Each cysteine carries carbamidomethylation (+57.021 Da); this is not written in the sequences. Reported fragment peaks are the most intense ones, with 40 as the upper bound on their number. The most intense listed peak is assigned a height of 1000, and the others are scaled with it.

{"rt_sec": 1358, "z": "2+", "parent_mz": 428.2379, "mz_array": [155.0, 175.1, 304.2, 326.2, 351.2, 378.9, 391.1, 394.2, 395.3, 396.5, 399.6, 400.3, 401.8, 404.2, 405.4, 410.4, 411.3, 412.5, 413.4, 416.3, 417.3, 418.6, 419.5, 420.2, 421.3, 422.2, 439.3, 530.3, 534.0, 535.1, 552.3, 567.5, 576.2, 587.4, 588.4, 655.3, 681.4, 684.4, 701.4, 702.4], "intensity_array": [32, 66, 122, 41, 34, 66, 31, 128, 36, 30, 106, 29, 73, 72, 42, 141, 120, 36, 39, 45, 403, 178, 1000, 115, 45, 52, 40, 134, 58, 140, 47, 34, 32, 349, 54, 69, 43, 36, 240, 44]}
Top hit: GPNGLIER
Assignment confidence: 99%
Error: +0.3 ppm; Cleavages seen: 7 of 7; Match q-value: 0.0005; Protein: Penicillin-binding protein 1A (ponA1, P71707); Organism: Mycobacterium tuberculosis; Observed mass: 854.461 Da; Order not shown by the fragments: none
Annotated peaks: 419.5 [p-H2O++], 417.3 [y3], 587.4 [y5], 701.4 [y6], 530.3 [y4], 304.2 [y2], 420.2 [p-NH3++], 399.6 [y7++], 175.1 [y1], 588.4 [y5 isotope], 422.2 [b5-NH3], 552.3 [b6], 702.4 [y6 isotope], 681.4 [b7], 326.2 [b4], 439.3 [b5], 684.4 [y6-NH3], 351.2 [y6++]

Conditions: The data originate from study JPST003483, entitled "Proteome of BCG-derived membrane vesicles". Sample origin: Mycobacterium tuberculosis variant bovis BCG. Sample details: strain: BCG; material: membrane vesicles; extract: SDS-PAGE in-gel tryptic digest. Proteins were cut into peptides with trypsin. The spectra were recorded on LTQ Orbitrap Velos Pro. Low-resolution MS/MS; allow 0.5 m/z on fragment masses.